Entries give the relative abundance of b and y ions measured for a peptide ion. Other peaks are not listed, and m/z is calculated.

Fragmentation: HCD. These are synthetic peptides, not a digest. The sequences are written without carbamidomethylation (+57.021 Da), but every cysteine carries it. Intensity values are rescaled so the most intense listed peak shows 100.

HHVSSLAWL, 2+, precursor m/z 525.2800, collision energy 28
(132.102 8) "y1"
(275.125 7) "b2"
(318.181 20) "y2"
(331.174 4) "b6 2+"
(366.693 7) "b7 2+"
(374.194 4) "b3"
(459.733 7) "b8 2+"
(461.226 1) "b4"
(548.258 3) "b5"
(661.342 15) "b6"
(732.379 100) "b7"
(918.458 10) "b8"

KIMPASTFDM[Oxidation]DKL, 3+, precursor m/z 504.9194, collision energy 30
(132.102 40) "y1"
(242.186 8) "b2"
(260.197 18) "y2"
(314.678 3) "b6 2+"
(319.147 8) "y5 2+"
(373.227 78) "b3"
(375.224 16) "y3"
(392.681 34) "y6 2+"
(443.205 17) "y7 2+"
(470.280 31) "b4"
(522.259 29) "y4"
(541.317 52) "b5"
(570.766 8) "y10 2+"
(628.349 31) "b6"
(637.286 100) "y5"
(729.396 35) "b7"
(784.355 65) "y6"
(885.402 16) "y7"
(972.434 11) "y8"
(1253.554 3) "b11"

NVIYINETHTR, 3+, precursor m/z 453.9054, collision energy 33
(175.119 16) "y1"
(207.116 3) "y3 2+"
(214.119 38) "b2"
(257.640 4) "y4 2+"
(276.167 12) "y2"
(322.162 2) "y5 2+"
(327.203 7) "b3"
(379.183 19) "y6 2+"
(413.226 20) "y3"
(435.725 24) "y7 2+"
(514.273 33) "y4"
(517.257 19) "y8 2+"
(573.799 5) "y9 2+"
(643.316 26) "y5"
(757.359 100) "y6"
(870.443 52) "y7"
(1033.506 15) "y8"

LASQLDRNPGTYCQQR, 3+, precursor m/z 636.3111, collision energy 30
(175.119 4) "y1"
(185.128 22) "b2"
(272.160 3) "b3"
(303.178 1) "y2"
(377.669 3) "y5 2+"
(400.219 2) "b4"
(431.236 4) "y3"
(449.741 1) "b8 2+"
(505.230 16) "y8 2+"
(591.267 13) "y4"
(640.302 11) "y10 2+"
(697.815 24) "y11 2+"
(754.357 51) "y12 2+"
(818.386 18) "y13 2+"
(855.378 13) "y6"
(861.902 100) "y14 2+"
(866.907 1) "b15 2+"
(897.421 38) "y15 2+"
(898.474 13) "b8"
(912.399 7) "y7"
(1009.452 6) "y8"

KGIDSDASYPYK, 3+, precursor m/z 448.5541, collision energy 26
(147.113 16) "y1"
(186.124 1) "b2"
(204.118 10) "y3 2+"
(285.650 8) "y4 2+"
(299.208 5) "b3"
(308.650 2) "b6 2+"
(310.176 13) "y2"
(329.166 1) "y5 2+"
(364.684 6) "y6 2+"
(387.685 2) "b8 2+"
(407.229 100) "y3"
(414.235 13) "b4"
(501.267 11) "b5"
(570.292 29) "y4"
(599.275 1) "b11 2+"
(616.294 58) "b6"
(657.324 38) "y5"
(687.331 21) "b7"
(728.361 15) "y6"
(774.363 17) "b8"
(843.388 2) "y7"
(937.426 2) "b9"

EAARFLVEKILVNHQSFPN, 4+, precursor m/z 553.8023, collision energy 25
(133.061 10) "y1"
(230.114 87) "y2"
(377.182 1) "y3"
(540.979 4) "b14 3+"
(579.338 8) "b10 2+"
(583.665 27) "b15 3+"
(612.676 100) "b16 3+"
(635.880 4) "b11 2+"
(661.699 86) "b17 3+"
(671.374 3) "y17 3+"
(688.378 4) "b6"
(787.446 3) "b7"
(810.965 8) "b14 2+"
(916.489 4) "b8"
(918.510 6) "b16 2+"